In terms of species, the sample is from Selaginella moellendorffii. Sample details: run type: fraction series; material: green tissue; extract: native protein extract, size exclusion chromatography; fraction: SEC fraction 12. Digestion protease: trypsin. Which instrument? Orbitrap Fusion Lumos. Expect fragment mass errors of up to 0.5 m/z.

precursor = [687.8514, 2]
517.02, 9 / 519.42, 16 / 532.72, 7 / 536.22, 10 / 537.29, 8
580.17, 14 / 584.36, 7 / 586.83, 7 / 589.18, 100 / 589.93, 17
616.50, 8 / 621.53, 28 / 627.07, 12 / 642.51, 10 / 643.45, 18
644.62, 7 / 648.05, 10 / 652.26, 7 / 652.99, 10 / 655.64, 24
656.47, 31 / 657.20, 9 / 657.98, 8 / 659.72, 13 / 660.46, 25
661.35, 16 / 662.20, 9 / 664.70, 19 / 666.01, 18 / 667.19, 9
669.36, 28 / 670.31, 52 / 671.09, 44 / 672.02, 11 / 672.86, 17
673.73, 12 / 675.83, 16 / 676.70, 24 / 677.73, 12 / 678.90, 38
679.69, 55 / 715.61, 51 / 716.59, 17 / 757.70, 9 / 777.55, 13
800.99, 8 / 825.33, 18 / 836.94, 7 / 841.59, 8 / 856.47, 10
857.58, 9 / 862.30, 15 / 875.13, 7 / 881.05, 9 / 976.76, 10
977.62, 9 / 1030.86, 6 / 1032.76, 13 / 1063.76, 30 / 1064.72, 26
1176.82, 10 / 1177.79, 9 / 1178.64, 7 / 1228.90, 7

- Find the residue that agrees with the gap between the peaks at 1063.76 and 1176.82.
  With a residue mass of 113.08, leucine or isoleucine (L/I) matches the gap of 113.06.

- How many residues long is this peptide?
  12 residues long.

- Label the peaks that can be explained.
  519.42 y4, 715.61 y6 +PV, 976.76 y8 +NM[Oxidation], 1063.76 y9 +S, 532.72 y9^2+, 1176.82 y10 +L, 589.18 y10^2+, 660.46 b6, 757.70 b7 +P, 856.47 b8 +V, 1228.90 b11 +ENE, 642.51 b6-18, 643.45 b6-17, 678.90 parent-18^2+, 644.62 b6-17 M+1, 716.59 y6 M+1, 1064.72 y9 M+1, 1177.79 y10 M+1

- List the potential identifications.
  VVLSNM[Oxidation]PVENEK - 0.99

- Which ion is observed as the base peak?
  The ion at m/z 589.18 is y10^2+, corresponding to the last 10 residues (LSNMPVENEK), charge 2+.

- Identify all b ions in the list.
  b6, b7, b8 and b11.

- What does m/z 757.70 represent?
  At m/z 757.70: b7, corresponding to the first 7 residues (VVLSNMP), charge 1+.

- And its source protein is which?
  Aminopeptidase (SELMODRAFT_423961, D8SNC9), residues 199 to 210.